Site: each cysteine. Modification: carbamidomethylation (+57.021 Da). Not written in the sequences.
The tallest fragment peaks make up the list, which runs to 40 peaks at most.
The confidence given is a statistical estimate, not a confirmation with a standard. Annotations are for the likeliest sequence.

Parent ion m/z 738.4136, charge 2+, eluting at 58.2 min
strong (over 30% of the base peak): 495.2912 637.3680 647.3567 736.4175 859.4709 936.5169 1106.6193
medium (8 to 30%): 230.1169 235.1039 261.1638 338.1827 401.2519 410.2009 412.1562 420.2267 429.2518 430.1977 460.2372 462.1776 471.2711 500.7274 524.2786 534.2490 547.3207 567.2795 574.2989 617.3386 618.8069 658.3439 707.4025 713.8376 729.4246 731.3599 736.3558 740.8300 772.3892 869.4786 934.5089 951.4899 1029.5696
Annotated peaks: y2 +YR = 338.1827; y4 +SV = 524.2786; y5 +L = 637.3680; y8 +GEI = 936.5169; y10 +GI = 1106.6193; y3-NH3 = 420.2267; b5-NH3 = 410.2009
What it could be:
1) AIANGIGEILSVYR, 90%
Mods: none
Molecular formula: C66H110N18O20
Monoisotopic mass: 1474.8144 Da
Mass error: -1.2 ppm
Matched intensity: 25%
Backbone bonds with an ion: 5 of 13
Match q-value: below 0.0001
Precursor neutral mass: 1474.813 Da

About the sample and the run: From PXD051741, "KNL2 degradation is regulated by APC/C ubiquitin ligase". The sample comes from Arabidopsis thaliana. Sample details: extract: IgG bead affinity purification, in-gel tryptic digest. The protease here was trypsin. Spectra were acquired on maXis.